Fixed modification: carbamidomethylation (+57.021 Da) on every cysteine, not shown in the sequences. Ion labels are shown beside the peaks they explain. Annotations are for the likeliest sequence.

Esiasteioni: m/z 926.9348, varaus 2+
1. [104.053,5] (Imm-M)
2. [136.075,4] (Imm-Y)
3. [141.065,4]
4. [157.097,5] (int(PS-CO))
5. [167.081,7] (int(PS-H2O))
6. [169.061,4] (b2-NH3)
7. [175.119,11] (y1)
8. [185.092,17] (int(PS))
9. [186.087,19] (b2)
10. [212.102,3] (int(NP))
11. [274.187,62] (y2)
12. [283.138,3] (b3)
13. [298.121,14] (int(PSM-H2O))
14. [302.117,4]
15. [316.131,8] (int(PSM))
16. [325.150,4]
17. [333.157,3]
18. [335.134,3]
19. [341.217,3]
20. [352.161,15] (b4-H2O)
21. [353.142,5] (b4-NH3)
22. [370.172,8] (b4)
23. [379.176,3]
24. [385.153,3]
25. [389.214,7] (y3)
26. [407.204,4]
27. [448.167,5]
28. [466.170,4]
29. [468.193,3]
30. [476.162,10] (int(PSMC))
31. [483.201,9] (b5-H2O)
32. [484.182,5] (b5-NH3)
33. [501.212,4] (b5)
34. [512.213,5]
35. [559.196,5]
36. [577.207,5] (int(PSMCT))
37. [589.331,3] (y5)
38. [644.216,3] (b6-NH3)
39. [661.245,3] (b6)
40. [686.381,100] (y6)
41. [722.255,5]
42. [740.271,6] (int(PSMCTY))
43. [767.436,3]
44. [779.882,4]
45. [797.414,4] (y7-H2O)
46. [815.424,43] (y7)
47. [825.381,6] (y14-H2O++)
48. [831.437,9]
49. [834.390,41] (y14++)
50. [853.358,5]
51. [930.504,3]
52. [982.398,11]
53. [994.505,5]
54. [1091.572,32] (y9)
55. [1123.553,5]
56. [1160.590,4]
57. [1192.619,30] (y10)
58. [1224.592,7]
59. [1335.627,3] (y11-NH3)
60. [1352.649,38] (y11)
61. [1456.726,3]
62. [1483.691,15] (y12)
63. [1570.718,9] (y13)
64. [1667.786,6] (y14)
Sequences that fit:
* ANPSMCTYLEPSLDVR	very high, 99%
Modifications: only the fixed ones | Calculated mass: 1851.8495 Da | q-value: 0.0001 | Measured neutral mass: 1851.855 Da

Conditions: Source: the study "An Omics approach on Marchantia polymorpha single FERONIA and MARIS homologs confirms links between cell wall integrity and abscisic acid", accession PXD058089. Source organism: Marchantia polymorpha. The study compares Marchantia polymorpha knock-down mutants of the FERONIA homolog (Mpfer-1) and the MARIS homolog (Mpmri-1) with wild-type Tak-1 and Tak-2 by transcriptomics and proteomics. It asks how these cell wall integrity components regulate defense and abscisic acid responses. Conditions of this sample: run type: fraction series; material: thallus with rhizoids; pooled conditions: Tak-1, Tak-2, Mpfer-1, Mpmri-1; extract: strong cation exchange fractionation; fraction: SCX fraction 5. The digesting enzyme was trypsin. The measurements used Q Exactive Plus as the mass spectrometer and HCD for fragmentation.